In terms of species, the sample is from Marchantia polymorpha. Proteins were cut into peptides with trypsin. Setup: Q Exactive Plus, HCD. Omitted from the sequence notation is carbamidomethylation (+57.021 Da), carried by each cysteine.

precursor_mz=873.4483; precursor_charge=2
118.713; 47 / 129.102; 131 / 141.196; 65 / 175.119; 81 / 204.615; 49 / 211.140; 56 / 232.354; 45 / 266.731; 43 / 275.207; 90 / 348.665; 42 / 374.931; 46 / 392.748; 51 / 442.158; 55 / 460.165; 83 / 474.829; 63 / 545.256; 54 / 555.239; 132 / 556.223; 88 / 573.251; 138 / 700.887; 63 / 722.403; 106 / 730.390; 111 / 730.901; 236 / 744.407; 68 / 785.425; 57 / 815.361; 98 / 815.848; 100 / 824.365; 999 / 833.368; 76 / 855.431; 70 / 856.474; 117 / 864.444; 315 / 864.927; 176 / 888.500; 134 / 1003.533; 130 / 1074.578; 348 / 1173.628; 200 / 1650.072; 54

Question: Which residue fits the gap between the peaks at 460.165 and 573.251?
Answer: The two peaks differ by 113.086; this matches leucine or isoleucine (L/I), residue mass 113.084.

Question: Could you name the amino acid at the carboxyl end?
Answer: That is lysine (K).

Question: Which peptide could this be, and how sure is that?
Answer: EESNLVADLKENEKK
Assignment confidence: secure

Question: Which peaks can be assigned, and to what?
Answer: 129.10 y1-H2O+, 275.21 y2+, 442.16 b4-H2O+, 460.17 b4+, 545.26 a5+, 555.24 b5-H2O+, 556.22 b5-NH3+, 573.25 b5+, 700.89 y12++, 744.41 y13++, 864.44 precursor-H2O++, 864.93 precursor-NH3++, 888.50 y7+, 1003.53 y8+, 1074.58 y9+, 1173.63 y10+